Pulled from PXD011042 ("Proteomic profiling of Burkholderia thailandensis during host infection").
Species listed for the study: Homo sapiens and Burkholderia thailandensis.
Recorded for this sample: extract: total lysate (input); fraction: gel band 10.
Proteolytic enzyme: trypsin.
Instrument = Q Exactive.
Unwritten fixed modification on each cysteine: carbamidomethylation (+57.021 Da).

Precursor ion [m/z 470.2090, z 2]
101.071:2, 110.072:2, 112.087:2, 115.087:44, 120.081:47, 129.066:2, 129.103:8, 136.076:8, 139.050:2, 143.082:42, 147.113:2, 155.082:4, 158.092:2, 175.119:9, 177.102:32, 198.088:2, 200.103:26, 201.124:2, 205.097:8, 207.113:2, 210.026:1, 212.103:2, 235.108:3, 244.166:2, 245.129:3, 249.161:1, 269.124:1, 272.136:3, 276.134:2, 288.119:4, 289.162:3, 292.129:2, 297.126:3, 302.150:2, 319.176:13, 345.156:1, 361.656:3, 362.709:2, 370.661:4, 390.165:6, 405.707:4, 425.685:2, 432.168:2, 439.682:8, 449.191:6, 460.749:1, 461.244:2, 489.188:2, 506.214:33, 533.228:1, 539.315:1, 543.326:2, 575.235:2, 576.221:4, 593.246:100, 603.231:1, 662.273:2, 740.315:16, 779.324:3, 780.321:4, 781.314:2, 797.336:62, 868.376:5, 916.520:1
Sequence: AAGFSGCNR
Confidence: 0.99
Close rivals: none in contention
PTMs: only the fixed ones | Elemental formula: C37H58N14O13S | Mass error: +0.6 ppm | Share of listed intensity explained: 84% | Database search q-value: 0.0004 | Protein match: DUF306 domain-containing protein (C7S16_2397, A0AAW9D1H4) | Organism: Burkholderia thailandensis | Neutral mass: 938.403 Da
Assigned peaks: internal AG-28 at 101.071, imm. R-17 at 112.087, a2 at 115.087, imm. F at 120.081, internal AG at 129.066, b2 at 143.082, y1-17 at 158.092, y1 at 175.119, internal GF-28 at 177.102, b3 at 200.103, internal GF at 205.097, internal FS-28 at 207.113, internal FS at 235.108, y2-17 at 272.136, internal AGF at 276.134, y5-18(2+) at 288.119, y2 at 289.162, internal GFS at 292.129, y5(2+) at 297.126, y6-18(2+) at 361.656, y6(2+) at 370.661, y7-18(2+) at 390.165, y8-18(2+) at 425.685, y3-17 at 432.168, y3 at 449.191, y4-17 at 489.188, y4 at 506.214, y5-18 at 575.235, y5-17 at 576.221, y5 at 593.246, y6 at 740.315, y7-18 at 779.324, y7 at 797.336, y8 at 868.376